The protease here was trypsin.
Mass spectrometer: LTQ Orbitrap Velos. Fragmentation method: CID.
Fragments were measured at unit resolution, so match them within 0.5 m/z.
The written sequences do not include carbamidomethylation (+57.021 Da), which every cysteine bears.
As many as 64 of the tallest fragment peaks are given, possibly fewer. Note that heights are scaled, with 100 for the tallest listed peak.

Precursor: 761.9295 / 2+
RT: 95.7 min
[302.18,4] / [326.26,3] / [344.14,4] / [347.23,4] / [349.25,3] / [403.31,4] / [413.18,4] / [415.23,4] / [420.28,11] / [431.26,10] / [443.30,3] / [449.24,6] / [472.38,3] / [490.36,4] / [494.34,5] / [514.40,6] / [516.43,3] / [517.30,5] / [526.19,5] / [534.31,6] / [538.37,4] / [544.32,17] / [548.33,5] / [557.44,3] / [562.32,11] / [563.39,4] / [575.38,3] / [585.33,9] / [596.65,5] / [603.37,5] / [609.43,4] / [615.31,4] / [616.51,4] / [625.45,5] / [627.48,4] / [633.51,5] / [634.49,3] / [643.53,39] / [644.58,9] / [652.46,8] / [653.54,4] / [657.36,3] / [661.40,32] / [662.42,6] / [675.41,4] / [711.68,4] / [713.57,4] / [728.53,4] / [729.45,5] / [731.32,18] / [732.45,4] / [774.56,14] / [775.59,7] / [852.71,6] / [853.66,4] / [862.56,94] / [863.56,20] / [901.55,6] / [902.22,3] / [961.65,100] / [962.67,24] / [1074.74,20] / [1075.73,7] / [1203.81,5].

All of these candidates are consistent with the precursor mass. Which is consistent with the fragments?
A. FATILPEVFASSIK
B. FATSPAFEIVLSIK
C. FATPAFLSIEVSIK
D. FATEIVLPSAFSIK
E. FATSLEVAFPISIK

Choice D, FATEIVLPSAFSIK. Ion matches (b and y): 4 for A, 4 for B, 5 for C, 12 for D and 5 for E.

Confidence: confident, 99%
Ions assigned: 347.23 y3 | 494.34 y4 | 652.46 y6 | 862.56 y8 | 961.65 y9 | 1074.74 y10 | 1203.81 y11 | 449.24 b4 | 562.32 b5 | 661.40 b6 | 774.56 b7 | 548.33 y5-NH3 | 302.18 b3-H2O | 431.26 b4-H2O | 544.32 b5-H2O | 643.53 b6-H2O | 534.31 a5 | 633.51 a6 | 563.39 b5 isotope | 644.58 b6-H2O isotope | 662.42 b6 isotope | 775.59 b7 isotope | 863.56 y8 isotope | 962.67 y9 isotope | 1075.73 y10 isotope